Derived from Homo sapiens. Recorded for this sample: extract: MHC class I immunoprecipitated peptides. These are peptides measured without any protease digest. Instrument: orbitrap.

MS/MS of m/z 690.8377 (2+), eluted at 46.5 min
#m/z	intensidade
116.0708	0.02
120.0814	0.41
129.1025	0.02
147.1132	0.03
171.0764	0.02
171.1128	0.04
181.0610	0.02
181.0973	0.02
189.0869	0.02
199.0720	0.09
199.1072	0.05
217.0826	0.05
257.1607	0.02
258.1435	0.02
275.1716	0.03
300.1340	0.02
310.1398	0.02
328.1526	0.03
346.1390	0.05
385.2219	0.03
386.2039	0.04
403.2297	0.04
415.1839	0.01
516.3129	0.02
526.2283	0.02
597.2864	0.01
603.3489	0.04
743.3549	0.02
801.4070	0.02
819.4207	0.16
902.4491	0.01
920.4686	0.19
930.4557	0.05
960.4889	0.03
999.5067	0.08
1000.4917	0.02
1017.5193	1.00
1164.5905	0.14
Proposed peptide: ESFPTESSIQQK
Confidence in the match: almost certain
Modifications: none
Precursor error: +2.9 ppm
Matched intensity: 94%
Cleavages seen: 9 of 11
Protein's organism: Homo sapiens
Neutral mass: 1379.661 Da
Order taken from the database: E1-S2, E6-S7
Labelled peaks: 147.1132 = y1; 275.1716 = y2; 403.2297 = y3; 516.3129 = y4; 603.3489 = y5; 819.4207 = y7; 920.4686 = y8; 1017.5193 = y9; 1164.5905 = y10; 217.0826 = b2; 129.1025 = y1-H2O; 257.1607 = y2-H2O; 258.1435 = y2-NH3; 385.2219 = y3-H2O; 386.2039 = y3-NH3; 801.4070 = y7-H2O; 902.4491 = y8-H2O; 999.5067 = y9-H2O; 1000.4917 = y9-NH3; 199.0720 = b2-H2O; 346.1390 = b3-H2O; 189.0869 = a2; 171.1128 = PT-CO internal; 181.0973 = PT-H2O internal; 199.1072 = PT internal; 310.1398 = PTE-H2O internal; 328.1526 = PTE internal; 415.1839 = PTES internal; 120.0814 = imm. F